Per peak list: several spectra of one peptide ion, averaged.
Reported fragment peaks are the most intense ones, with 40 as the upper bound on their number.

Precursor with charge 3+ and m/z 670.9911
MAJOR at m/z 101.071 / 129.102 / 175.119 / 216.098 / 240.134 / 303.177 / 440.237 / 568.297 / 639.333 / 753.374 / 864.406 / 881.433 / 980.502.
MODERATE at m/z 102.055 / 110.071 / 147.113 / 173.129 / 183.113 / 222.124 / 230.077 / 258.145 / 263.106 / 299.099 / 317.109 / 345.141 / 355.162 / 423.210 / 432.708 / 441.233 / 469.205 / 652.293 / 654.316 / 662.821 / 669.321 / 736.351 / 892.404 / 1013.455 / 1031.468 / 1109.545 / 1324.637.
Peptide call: EKN(deam)NSLSQEVQNAQHQR
Estimated confidence: likely, 65%
Other contenders: EKNN(deam)SLSQEVQNAQHQR (long shot, 35%)
Localization is not certain.
Protein match: Cell division protein ZapB (zapB, P0AF36)
Protein's organism: Escherichia coli
Fragment matches (top candidate): y7 881.433, b2-H2O 240.134, y6 753.374, y1 175.119, y3 440.237, y5 639.333, y2 303.177, y8 980.502, y4 568.297, y7-NH3 864.406, internal SQ 216.098, imm Q 101.071, y11++ 662.821, y9 1109.545, y11 1324.637, imm H 110.071, a1 102.055, internal N(deam)NS 317.109, internal SQE 345.141, internal N(deam)NS-H2O 299.099, b2 258.145, internal N(deam)N 230.077, b9 1031.468, b3-H2O 355.162, y7-NH3++ 432.708, y6-NH3 736.351, b9-H2O 1013.455, y3-NH3 423.210, y3 13C 441.233, b4-H2O 469.205, b6-H2O 669.321

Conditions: Sample from Escherichia coli. Fragmentation type: HCD.